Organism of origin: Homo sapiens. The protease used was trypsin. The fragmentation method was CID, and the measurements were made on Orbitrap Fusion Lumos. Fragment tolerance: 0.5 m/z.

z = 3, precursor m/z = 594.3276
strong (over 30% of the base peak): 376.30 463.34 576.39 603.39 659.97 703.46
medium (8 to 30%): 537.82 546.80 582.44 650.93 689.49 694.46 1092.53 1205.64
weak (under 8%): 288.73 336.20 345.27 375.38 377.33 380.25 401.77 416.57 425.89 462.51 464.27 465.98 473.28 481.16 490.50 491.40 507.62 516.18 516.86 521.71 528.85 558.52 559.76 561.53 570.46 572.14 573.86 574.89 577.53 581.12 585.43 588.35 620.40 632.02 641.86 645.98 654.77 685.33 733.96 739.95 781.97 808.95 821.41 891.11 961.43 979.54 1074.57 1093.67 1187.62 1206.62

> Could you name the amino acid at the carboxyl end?
It is lysine (K).

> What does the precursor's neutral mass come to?
Taking the proton mass 1.00728 off the m/z and then multiplying by 3 gives 1779.961 Da.

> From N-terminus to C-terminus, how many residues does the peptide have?
The peptide is 11 residues long.

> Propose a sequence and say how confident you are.
(+229.16)-AFQQVQVMEDK(+229.16)
Confidence in the match: 95%
Other contenders: none found

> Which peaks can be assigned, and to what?
ion	m/z
b10^2+	703.46
y1	376.30
b3	576.39
y8^2+	603.39
y8	1205.64
b10-H2O^2+	694.46
b9^2+	645.98
b3 13C	577.53
y8 13C	1206.62
y8-H2O	1187.62
y2-H2O	473.28
y3	620.40
y1 13C	377.33

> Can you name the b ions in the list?
b3, b9 and b10.

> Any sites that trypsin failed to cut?
None.

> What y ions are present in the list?
y1, y3 and y8.

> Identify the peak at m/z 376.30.
The peak at m/z 376.30 is assigned to y1, which represents the last residue (K), charge 1+.